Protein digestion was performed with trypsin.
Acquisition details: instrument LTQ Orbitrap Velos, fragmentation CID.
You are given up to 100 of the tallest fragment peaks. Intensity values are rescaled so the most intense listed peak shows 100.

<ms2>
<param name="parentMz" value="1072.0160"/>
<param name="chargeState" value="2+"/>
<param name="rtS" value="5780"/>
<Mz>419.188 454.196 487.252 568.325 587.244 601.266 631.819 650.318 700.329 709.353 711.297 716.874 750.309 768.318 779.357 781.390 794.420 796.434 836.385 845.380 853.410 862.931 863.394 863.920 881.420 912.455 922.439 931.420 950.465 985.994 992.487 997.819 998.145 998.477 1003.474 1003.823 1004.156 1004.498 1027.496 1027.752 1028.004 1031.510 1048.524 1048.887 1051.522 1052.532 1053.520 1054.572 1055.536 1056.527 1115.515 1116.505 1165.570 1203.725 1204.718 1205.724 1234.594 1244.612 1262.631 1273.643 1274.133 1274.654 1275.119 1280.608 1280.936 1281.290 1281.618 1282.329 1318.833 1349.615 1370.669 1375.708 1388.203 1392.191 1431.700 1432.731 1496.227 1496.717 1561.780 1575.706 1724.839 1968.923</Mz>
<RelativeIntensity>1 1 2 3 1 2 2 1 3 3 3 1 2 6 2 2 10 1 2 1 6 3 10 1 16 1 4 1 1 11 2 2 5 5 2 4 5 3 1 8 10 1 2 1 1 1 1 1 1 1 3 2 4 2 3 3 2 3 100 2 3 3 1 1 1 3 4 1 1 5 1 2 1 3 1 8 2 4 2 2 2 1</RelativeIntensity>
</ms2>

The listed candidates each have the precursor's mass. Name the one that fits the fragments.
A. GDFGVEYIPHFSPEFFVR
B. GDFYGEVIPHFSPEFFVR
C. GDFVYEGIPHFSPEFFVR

Answer: C (GDFVYEGIPHFSPEFFVR).

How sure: 99%
What each peak is: {"419.19": "b4", "568.33": "y4", "631.82": "y10²⁺", "711.30": "b6", "716.87": "y12²⁺", "750.31": "b7-H2O", "768.32": "b7", "779.36": "b14-H2O²⁺", "781.39": "y13²⁺", "794.42": "y6", "862.93": "y14²⁺", "863.39": "b8-H2O", "912.46": "y15²⁺", "985.99": "y16²⁺", "1115.52": "b10", "1165.57": "y9", "1244.61": "y10-H2O", "1262.63": "y10", "1349.62": "b12", "1375.71": "y11", "1432.73": "y12", "1561.78": "y13", "1575.71": "b14", "1724.84": "y14", "1968.92": "b17"}